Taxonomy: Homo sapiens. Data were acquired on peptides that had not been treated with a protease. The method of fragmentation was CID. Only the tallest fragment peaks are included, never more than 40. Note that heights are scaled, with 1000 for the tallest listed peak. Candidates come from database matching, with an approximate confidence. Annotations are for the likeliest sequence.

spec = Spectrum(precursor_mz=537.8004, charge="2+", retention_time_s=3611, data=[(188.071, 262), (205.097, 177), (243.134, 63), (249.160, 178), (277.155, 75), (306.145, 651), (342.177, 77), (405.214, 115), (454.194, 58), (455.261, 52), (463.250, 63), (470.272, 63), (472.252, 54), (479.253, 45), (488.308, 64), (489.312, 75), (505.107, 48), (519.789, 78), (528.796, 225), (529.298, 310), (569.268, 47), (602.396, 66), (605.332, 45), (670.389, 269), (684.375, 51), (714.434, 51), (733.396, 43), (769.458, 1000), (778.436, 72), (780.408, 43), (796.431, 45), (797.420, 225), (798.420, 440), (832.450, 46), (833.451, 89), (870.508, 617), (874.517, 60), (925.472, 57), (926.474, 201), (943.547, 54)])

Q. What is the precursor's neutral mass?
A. Take the m/z, subtract 1.00728, multiply what remains by 2, and you get 1073.586 Da.

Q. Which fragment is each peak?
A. {"205.097": "y1", "243.134": "int(EI)", "306.145": "y2", "405.214": "y3", "470.272": "b4", "528.796": "precursor-H2O 2+", "605.332": "y5", "670.389": "b6", "769.458": "b7", "870.508": "b8", "874.517": "y7"}

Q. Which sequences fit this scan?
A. {"AEIRSLVTW": "99%"}

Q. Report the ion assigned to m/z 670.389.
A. The identity of the m/z 670.389 peak is b6: the first 6 residues (AEIRSL), charge 1+.

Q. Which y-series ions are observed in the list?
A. y1, y2, y3, y5 and y7.